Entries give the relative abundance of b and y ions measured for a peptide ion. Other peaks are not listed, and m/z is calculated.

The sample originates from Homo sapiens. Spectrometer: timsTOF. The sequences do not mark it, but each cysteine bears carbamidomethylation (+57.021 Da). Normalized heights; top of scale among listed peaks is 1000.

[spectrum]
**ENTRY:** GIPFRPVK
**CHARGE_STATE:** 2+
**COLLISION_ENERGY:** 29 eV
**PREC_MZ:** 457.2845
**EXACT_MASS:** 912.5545
(343.234 189) (y3)
(499.335 210) (y4)
(646.404 484) (y5)
(668.388 181) (b6)
(743.456 1000) (y6)

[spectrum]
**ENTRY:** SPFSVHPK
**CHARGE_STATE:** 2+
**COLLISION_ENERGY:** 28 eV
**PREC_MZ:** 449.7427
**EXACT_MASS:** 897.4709
(244.166 578) (y2)
(332.160 461) (b3)
(381.224 70) (y3)
(419.193 805) (b4)
(480.293 648) (y4)
(567.325 750) (y5)
(655.320 844) (b6)
(714.393 1000) (y6)
(811.446 266) (y7)

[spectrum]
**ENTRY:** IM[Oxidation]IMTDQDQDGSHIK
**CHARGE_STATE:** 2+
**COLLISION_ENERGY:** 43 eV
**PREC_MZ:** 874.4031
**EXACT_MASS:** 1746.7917
(261.127 884) (b2)
(374.211 907) (b3)
(505.251 523) (b4)
(541.309 407) (y5)
(606.299 1000) (b5)
(656.336 256) (y6)
(721.326 732) (b6)
(784.395 849) (y7)
(899.422 302) (y8)
(1027.480 604) (y9)
(1092.470 582) (b9)
(1142.507 732) (y10)
(1243.555 582) (y11)
(1374.595 116) (y12)

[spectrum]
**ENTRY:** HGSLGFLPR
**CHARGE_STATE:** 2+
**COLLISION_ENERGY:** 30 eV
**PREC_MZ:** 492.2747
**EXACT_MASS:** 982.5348
(195.088 31) (b2)
(272.172 50) (y2)
(282.120 168) (b3)
(385.256 64) (y3)
(395.204 43) (b4)
(452.225 83) (b5)
(532.324 67) (y4)
(589.346 291) (y5)
(599.294 80) (b6)
(702.430 179) (y6)
(712.378 153) (b7)
(789.462 376) (y7)
(809.430 44) (b8)
(846.483 1000) (y8)

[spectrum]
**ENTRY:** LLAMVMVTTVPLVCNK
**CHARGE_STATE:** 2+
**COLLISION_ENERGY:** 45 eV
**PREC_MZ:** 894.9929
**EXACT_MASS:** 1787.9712
(528.321 741) (b5)
(633.339 859) (y5)
(659.362 271) (b6)
(730.392 917) (y6)
(758.430 518) (b7)
(829.460 1000) (y7)
(930.508 953) (y8)
(1031.555 741) (y9)
(1130.624 118) (y10)

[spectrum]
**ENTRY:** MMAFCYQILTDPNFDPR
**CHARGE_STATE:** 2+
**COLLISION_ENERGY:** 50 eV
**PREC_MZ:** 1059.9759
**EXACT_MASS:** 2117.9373
(263.088 744) (b2)
(272.172 951) (y2)
(334.125 256) (b3)
(481.194 927) (b4)
(641.224 598) (b5)
(745.363 708) (y6)
(804.288 1000) (b6)
(860.390 622) (y7)
(932.346 146) (b7)
(961.437 305) (y8)
(1045.430 598) (b8)
(1074.521 537) (y9)
(1158.514 134) (b9)
(1187.605 598) (y10)
(1259.562 500) (b10)
(1315.664 573) (y11)
(1478.727 281) (y12)

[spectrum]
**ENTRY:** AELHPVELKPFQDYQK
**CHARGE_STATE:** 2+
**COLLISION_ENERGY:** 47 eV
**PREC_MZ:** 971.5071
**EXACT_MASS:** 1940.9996
(451.230 357) (b4)
(553.262 589) (y4)
(925.441 518) (y7)
(1053.536 339) (y8)
(1166.620 821) (y9)
(1261.694 732) (b11)
(1389.753 1000) (b12)

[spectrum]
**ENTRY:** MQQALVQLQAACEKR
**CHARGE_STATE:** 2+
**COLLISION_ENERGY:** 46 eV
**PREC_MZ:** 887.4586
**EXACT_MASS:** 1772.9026
(260.106 1000) (b2)
(459.202 711) (b4)
(572.286 522) (b5)
(862.420 389) (y7)
(975.504 533) (y8)
(1386.752 633) (y12)

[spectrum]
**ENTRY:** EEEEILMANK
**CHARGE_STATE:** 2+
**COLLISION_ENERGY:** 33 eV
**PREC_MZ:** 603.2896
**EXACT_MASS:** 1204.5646
(261.156 722) (y2)
(332.193 705) (y3)
(388.135 774) (b3)
(463.233 887) (y4)
(517.178 417) (b4)
(576.317 904) (y5)
(630.262 530) (b5)
(689.401 1000) (y6)
(818.444 478) (y7)
(947.487 417) (y8)
(1076.529 574) (y9)

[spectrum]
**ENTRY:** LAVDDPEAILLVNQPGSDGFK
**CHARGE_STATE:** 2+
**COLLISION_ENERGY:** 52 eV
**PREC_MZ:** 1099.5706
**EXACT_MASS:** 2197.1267
(514.251 509) (b5)
(707.336 1000) (y7)
(811.383 295) (b8)
(924.467 438) (b9)
(949.437 919) (y9)
(1048.506 214) (y10)
(1150.635 527) (b11)

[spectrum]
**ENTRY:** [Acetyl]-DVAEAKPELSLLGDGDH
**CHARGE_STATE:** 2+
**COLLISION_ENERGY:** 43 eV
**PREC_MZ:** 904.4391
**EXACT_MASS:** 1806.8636
(328.125 880) (y3)
(328.150 1000) (b3)
(443.152 960) (y4)
(726.342 920) (y7)
(1082.536 600) (b10)
(1152.553 267) (y11)
(1351.685 680) (y13)

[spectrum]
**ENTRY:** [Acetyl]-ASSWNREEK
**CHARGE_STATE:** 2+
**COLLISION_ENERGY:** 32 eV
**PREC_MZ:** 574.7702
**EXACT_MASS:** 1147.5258
(276.155 570) (y2)
(405.198 246) (y3)
(474.198 313) (b4)
(561.299 575) (y4)
(675.342 1000) (y5)
(744.342 67) (b6)
(861.421 536) (y6)
(948.453 838) (y7)
(1002.428 559) (b8)
(1035.485 542) (y8)